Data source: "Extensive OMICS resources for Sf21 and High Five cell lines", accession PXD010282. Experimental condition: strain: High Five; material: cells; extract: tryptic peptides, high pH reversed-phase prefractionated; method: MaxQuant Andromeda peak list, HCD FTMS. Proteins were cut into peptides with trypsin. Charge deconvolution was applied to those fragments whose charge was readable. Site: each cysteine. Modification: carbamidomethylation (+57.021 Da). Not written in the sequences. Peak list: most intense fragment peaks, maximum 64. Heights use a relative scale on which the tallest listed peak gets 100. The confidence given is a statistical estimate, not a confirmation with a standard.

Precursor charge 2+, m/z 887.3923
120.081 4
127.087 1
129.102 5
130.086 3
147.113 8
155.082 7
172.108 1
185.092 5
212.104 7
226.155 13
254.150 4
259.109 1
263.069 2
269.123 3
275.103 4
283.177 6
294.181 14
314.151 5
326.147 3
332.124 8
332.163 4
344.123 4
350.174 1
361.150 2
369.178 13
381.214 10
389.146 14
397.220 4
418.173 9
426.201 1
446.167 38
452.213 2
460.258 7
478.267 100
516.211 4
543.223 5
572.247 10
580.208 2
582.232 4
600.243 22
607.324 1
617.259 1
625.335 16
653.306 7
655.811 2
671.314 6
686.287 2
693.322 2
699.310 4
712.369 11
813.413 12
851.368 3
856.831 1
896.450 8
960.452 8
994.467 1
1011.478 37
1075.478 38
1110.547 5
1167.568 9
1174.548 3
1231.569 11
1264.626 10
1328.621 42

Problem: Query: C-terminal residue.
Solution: K (lysine).

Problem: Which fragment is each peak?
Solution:
147.11 y1 +K
294.18 y2 +F
381.21 y3 +S
478.27 y4 +P
625.34 y5 +F
712.37 y6 +S
813.41 y7 +T
960.45 y8 +M[Oxidation]
1075.48 y9 +D
1174.55 y10 +V
1231.57 y11 +G
1328.62 y12 +P
693.32 y13++ +G
275.10 b2 +[Gln->pyro-Glu]-QY
332.12 b3 +G
389.15 b4 +G
446.17 b5 +G
543.22 b6 +P
600.24 b7 +G
699.31 b8 +V
129.10 y1-H2O
130.09 y1-NH3
460.26 y4-H2O
607.32 y5-H2O
896.45 y8-CH4SO
1011.48 y9-CH4SO
1110.55 y10-CH4SO
1167.57 y11-CH4SO
1264.63 y12-CH4SO
655.81 y12-H2O++
582.23 b7-H2O
361.15 a4
418.17 a5
572.25 a7
671.31 a8
127.09 internal-GP-CO
155.08 internal-GP
185.09 internal-PS
212.10 internal-GGP
254.15 internal-PGV
263.07 internal-DM[Oxidation]
269.12 internal-GGGP
314.15 internal-SFP-H2O
332.16 internal-SFP
369.18 internal-PGVD
516.21 internal-PGVDM[Oxidation]
617.26 internal-PGVDM[Oxidation]T
120.08 F immonium

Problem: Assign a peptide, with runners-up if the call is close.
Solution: [Gln->pyro-Glu]-QYGGGPGVDM[Oxidation]TSFPSFK
Conf.: 99%
Other possibilities: none

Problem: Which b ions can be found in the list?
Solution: b2, b3, b4, b5, b6, b7 and b8.

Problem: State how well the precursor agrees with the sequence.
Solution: Using the theoretical m/z of 887.3931, one obtains an error of -0.9 ppm.

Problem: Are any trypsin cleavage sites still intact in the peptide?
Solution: Missed sites: 0.